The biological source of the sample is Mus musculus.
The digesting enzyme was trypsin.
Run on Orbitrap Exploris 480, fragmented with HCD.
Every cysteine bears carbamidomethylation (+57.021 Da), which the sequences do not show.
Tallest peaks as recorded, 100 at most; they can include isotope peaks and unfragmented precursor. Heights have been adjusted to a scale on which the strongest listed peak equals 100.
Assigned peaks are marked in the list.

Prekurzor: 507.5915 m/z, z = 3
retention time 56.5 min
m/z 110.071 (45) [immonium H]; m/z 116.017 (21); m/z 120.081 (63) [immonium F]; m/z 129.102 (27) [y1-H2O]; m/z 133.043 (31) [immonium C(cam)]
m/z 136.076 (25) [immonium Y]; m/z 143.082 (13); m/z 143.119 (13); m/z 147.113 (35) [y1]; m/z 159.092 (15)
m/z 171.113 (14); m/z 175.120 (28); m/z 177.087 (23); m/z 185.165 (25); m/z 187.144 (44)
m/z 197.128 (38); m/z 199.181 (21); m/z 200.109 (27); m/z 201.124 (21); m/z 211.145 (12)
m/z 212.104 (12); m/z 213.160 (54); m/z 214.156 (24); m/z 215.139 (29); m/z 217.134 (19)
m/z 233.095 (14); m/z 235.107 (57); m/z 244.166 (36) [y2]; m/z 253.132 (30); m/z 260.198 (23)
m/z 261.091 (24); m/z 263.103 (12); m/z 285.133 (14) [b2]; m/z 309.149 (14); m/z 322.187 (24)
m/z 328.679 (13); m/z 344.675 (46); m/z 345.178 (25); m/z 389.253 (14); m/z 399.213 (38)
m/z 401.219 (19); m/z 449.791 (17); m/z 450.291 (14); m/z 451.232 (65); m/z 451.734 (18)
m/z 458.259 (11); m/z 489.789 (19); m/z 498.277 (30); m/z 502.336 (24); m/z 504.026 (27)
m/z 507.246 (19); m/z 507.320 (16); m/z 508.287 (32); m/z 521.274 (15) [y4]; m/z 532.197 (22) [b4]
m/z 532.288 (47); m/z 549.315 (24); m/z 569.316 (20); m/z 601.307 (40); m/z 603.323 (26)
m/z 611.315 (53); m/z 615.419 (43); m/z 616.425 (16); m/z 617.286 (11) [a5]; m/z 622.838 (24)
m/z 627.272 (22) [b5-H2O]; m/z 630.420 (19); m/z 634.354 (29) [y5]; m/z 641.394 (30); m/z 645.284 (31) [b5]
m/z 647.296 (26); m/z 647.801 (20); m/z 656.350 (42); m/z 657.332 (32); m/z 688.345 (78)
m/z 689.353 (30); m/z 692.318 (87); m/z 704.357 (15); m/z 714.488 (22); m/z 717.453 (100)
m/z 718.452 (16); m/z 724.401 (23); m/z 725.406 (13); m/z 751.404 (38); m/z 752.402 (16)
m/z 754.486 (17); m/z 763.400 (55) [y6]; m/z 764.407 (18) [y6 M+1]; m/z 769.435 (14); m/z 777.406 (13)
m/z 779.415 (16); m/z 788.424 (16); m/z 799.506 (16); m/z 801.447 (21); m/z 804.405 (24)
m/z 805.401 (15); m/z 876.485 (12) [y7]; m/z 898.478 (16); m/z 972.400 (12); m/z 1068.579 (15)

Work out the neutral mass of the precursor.
1519.753 Da = 3 × (m/z − 1.00728).

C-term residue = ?
Lysine (K)

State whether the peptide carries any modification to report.
No modification to report.

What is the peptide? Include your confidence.
FHCSLLELNYPK (99%)
Likely also present: QLTLEQLHAVEISAVHSR, 4+, precursor 508.53. Ions: y1 175.120, y3 399.213, y4 498.277, y5 569.316, y6 656.350, y7 769.435, y8 898.478, y10 1068.579